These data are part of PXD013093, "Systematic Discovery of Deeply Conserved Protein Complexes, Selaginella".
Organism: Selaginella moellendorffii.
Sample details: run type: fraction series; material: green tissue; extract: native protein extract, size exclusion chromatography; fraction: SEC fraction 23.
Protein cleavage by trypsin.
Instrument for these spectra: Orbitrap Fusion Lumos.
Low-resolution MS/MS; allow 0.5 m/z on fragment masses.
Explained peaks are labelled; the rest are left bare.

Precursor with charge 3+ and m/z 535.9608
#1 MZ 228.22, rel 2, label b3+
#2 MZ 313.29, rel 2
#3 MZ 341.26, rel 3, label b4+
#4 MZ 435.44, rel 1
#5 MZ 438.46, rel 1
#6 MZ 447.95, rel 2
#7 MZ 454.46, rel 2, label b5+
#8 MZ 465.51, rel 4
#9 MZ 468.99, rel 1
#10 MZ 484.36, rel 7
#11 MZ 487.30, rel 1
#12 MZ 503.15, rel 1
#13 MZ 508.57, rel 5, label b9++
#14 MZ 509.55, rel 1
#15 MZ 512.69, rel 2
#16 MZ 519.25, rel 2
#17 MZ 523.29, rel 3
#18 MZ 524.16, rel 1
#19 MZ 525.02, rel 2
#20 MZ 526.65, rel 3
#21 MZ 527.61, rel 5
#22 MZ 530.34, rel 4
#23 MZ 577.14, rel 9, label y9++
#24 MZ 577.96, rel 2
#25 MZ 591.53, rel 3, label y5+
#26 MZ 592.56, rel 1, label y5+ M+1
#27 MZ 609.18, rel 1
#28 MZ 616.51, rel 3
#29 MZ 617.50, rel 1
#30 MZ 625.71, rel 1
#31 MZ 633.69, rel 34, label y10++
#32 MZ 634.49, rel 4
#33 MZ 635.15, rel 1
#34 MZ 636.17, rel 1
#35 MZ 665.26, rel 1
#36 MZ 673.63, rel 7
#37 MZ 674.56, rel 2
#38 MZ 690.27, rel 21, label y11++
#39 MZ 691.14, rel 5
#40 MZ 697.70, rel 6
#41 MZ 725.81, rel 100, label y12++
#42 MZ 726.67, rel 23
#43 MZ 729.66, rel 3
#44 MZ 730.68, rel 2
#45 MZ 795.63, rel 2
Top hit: GVAILEEFRPAFEK
Posterior probability: 99%
Lower-ranked matches: none found
Molecular formula: C75H116N18O21; Precursor mass error: +2.7 ppm; Share of listed intensity explained: 62%; Bonds covered: 5 of 13; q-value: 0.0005; Order taken from the database: G1-V2, E6-R9, P10-K14